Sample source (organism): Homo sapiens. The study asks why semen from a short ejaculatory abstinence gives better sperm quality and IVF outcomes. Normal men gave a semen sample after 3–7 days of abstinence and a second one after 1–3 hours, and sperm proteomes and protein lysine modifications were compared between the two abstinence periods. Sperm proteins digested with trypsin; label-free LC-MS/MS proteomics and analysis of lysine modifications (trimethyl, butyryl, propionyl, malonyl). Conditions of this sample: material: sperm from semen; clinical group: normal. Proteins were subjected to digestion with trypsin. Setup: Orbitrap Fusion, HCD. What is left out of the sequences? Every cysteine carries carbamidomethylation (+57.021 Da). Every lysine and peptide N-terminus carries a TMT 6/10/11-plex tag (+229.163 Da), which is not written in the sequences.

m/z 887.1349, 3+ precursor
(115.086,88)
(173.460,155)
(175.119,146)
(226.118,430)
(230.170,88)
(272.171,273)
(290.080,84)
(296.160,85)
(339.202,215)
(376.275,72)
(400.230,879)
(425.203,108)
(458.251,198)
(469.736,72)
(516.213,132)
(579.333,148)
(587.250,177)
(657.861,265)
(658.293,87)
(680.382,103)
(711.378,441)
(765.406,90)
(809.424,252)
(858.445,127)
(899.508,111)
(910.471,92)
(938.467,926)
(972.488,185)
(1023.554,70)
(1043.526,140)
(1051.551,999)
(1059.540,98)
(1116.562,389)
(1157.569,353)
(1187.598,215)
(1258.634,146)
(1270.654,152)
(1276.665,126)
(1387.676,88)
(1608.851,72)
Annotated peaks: {"1051.551": "b7", "938.467": "b6", "400.230": "y3", "711.378": "y6", "226.118": "int PQ", "1157.569": "y10", "809.424": "b5", "339.202": "int LPQ", "972.488": "y8", "1270.654": "y11", "579.333": "b3", "175.119": "y1", "1043.526": "y9", "858.445": "y7", "1276.665": "b9", "680.382": "b4", "910.471": "a6", "230.170": "whole tag", "1608.851": "y14", "1023.554": "a7"}
Peptide call: SYVTEELPQLINANFPVDPQR (0.99)
Mods: only the fixed ones | Chemical formula: C117[13C]4H188N29[15N]O37 | Calculated mass: 2658.3856 Da | Mass error: -1.0 ppm | Cleavages seen: 14 of 20 | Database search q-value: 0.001 | Neutral mass: 2658.383 Da | Termini: one end was not made by the enzyme | Order not fixed by the main ion series: S1-V3, P8-Q9, P16-D18, P19-Q20